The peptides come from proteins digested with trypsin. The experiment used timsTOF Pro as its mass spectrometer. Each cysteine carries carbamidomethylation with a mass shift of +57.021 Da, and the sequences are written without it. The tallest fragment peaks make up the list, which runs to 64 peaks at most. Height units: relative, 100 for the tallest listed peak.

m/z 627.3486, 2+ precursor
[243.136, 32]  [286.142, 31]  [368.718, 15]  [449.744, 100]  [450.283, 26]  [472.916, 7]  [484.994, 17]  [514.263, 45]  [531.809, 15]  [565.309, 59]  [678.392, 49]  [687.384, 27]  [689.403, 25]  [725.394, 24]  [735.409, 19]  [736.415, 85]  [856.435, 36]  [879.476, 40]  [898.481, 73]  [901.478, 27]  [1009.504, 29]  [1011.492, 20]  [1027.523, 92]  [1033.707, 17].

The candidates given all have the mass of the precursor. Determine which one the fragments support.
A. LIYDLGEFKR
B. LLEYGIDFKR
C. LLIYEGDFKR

B, sequence LLEYGIDFKR.

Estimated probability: 99%
Identified fragments: internal LE = 243.14, internal GID = 286.14, y7++ = 449.74, y3 = 450.28, y8++ = 514.26, y4 = 565.31, y5 = 678.39, y6 = 735.41, y7 = 898.48, y8-H2O = 1009.50, y8 = 1027.52